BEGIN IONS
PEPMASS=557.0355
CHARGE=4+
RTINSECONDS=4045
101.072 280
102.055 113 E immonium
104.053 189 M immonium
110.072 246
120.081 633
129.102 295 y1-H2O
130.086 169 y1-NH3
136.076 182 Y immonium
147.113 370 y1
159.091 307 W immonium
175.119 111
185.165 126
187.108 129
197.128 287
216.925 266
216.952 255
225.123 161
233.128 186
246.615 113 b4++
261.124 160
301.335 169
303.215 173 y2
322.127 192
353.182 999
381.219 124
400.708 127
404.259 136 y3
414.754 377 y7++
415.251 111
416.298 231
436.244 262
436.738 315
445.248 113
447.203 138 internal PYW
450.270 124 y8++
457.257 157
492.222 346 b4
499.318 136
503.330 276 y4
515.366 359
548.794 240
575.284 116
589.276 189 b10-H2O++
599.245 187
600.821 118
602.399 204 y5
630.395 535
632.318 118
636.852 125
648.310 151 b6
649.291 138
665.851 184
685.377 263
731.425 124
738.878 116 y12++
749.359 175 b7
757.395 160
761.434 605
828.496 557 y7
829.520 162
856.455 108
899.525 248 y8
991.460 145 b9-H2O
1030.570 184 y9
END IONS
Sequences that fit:
1. RSTM(+15.99)VGTPYWMAPEVVTRK [99%]
Mods: oxidation on M4
Formula: C98H157N27O28S2
Calculated monoisotopic mass: 2224.1133 Da
Explained intensity: 36%

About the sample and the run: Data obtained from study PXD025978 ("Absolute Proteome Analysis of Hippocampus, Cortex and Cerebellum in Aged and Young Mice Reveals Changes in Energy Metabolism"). Organism: Mus musculus. Conditions of this sample: strain: C57BL/10J; extract: SDS lysate, MED FASP LysC and trypsin digest. Peptides were generated by digestion with trypsin. Acquisition: HCD on Q Exactive HF.